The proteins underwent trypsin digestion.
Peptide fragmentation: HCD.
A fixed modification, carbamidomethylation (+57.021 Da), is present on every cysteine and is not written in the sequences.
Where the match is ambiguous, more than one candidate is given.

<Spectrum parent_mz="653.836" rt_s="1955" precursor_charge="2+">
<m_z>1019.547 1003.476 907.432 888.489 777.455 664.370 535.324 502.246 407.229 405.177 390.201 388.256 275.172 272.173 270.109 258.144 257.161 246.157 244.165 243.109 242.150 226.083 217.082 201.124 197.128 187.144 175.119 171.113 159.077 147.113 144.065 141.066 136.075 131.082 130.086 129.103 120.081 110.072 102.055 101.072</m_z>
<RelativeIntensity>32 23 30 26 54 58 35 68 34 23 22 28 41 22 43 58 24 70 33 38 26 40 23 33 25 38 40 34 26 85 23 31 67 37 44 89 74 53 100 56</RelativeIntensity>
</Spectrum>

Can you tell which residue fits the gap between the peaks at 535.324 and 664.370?
The distance between the peaks is 129.046, which fits the residue mass of glutamate (E), 129.043.

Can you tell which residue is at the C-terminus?
Residue: lysine (K).

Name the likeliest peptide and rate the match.
ASENQIEFIQK
Match confidence: 0.99

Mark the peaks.
101.072 -> immonium Q, 102.055 -> immonium E, 120.081 -> immonium F, 129.103 -> y1-H2O, 130.086 -> y1-NH3, 131.082 -> a2, 141.066 -> b2-H2O, 147.113 -> y1, 159.077 -> b2, 257.161 -> y2-H2O, 258.144 -> y2-NH3, 270.109 -> b3-H2O, 275.172 -> y2, 388.256 -> y3, 390.201 -> IEF internal, 535.324 -> y4, 664.370 -> y5, 777.455 -> y6, 888.489 -> y7-NH3, 1019.547 -> y8

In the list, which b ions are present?
b2.

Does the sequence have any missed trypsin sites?
Missed cleavages: none.